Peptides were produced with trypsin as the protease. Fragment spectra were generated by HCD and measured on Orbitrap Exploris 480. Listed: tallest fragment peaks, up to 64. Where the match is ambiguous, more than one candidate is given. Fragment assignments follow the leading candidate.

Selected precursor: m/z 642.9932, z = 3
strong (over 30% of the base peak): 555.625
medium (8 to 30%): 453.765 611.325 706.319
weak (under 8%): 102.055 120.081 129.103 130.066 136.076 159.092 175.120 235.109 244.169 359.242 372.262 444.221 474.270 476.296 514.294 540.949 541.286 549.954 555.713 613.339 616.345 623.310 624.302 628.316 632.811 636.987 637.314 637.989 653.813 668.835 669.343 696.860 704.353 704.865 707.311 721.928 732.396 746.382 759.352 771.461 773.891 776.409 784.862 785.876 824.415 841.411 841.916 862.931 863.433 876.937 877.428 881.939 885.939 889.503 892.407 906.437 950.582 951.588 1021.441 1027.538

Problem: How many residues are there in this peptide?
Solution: Peptide length = 15 residues.

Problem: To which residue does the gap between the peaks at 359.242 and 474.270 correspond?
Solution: The distance between the peaks is 115.028, which fits the residue mass of aspartate (D), 115.027.

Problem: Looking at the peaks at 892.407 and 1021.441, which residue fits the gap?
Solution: Gap 129.034: glutamate (E), residue mass 129.043.

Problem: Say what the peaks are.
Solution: y1 +R at 175.120; y3 +LA at 359.242; y4 +D at 474.270; y7^2 +IYR at 453.765; y9^2 +WE at 611.325; y10^2 +D at 668.835; y11^2 +A at 704.353; y13^3 +TR at 555.625; b6 at 706.319; b7 +W at 892.407; b8 +E at 1021.441; b12^2 at 784.862; b13^2 +L at 841.411; b14^2 +A at 876.937; y5-NH3 at 613.339; y6-NH3 at 776.409; y7-NH3 at 889.503; y12-NH3^2 at 773.891; y13-NH3^2 at 824.415; y14-NH3^2 at 881.939; a2 at 235.109; precursor-H2O^3 at 636.987; precursor-NH3^3 at 637.314; internal DTRA at 444.221; immonium E at 102.055; immonium F at 120.081; immonium Y at 136.076; immonium W at 159.092; y10^2 isotope at 669.343; b13^2 isotope at 841.916

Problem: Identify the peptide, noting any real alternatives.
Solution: FDTRADWEIYRDLAR
ID confidence: very strong, 99%